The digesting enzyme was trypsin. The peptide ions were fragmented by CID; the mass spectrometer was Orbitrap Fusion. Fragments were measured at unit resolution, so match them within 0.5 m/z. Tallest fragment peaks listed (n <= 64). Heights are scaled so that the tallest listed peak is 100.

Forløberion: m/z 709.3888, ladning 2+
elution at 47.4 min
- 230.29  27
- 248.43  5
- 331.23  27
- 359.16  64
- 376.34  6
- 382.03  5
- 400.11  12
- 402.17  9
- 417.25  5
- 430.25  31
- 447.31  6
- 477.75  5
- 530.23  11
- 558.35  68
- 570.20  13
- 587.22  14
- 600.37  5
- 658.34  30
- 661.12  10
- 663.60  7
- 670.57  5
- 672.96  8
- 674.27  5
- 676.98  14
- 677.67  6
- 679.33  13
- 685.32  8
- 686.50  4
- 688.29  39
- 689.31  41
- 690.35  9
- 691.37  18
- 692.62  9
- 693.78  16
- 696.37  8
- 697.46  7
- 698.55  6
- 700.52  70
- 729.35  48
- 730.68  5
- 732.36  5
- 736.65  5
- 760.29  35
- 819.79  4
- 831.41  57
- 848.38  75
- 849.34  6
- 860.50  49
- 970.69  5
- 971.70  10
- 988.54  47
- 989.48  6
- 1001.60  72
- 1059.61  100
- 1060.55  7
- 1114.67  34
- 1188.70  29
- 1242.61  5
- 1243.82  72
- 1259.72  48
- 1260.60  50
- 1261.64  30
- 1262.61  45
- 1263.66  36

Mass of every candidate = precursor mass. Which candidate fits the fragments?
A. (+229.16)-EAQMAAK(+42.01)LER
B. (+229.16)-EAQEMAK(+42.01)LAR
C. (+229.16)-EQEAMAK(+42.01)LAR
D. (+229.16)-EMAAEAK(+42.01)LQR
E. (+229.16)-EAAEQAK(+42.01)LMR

Candidate A. The b and y ion matches total 17 for A, 10 for B, 7 for C, 5 for D and 6 for E.

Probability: 0.99
Ions assigned: 331.23 [a1], 359.16 [b1], 402.17 [a2], 417.25 [y3], 430.25 [b2], 530.23 [a3 or y9++], 558.35 [b3], 587.22 [y4], 658.34 [y5], 689.31 [b4], 690.35 [b4 iso1], 700.52 [precursor-H2O++], 729.35 [y6], 732.36 [a5], 760.29 [b5], 831.41 [b6], 860.50 [y7], 988.54 [y8], 989.48 [y8 iso1], 1001.60 [b7], 1059.61 [y9], 1060.55 [y9 iso1], 1114.67 [b8]